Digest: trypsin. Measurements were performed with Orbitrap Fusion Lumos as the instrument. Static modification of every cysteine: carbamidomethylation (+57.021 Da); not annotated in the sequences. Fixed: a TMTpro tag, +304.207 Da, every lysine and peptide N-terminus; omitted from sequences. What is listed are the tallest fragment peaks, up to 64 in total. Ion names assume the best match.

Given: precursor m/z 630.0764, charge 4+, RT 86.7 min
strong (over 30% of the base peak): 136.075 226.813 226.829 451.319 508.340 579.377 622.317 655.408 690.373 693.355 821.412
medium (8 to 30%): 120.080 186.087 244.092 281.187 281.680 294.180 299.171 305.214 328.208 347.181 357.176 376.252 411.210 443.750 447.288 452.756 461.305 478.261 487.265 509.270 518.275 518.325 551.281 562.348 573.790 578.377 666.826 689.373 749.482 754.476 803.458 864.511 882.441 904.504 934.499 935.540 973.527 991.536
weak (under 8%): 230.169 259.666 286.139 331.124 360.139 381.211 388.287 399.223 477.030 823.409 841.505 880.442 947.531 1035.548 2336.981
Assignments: 120.08 [imm(F)] | 136.08 [imm(Y)] | 305.21 [intact tag] | 328.21 [y3++] | 360.14 [int. TEE] | 451.32 [y1+] | 508.34 [y2+] | 551.28 [b2+] | 622.32 [b3+] | 655.41 [y3+] | 693.36 [b4+] | 754.48 [y4+] | 821.41 [b5+] | 841.51 [y5+] | 934.50 [b6+] | 1035.55 [b7+]
Top hit: MDAAQLTEEGYYSVFGK, probability 0.99
Theoretical neutral mass: 2516.2754 Da | Precursor mass error: +0.4 ppm | Share of listed intensity explained: 41% | Observed mass: 2516.276 Da
Further peaks fit a co-eluting peptide: AAAGDLTSPITVSGADAIGQLADGIQK, 5+, precursor 630.55. Ions: 447.29 [b2+] | 518.33 [b3+] | 579.38 [y2+] | 690.37 [b5+] | 749.48 [y4+] | 803.46 [b6+] | 864.51 [y5+] | 904.50 [b7+] | 935.54 [y6+] | 991.54 [b8+]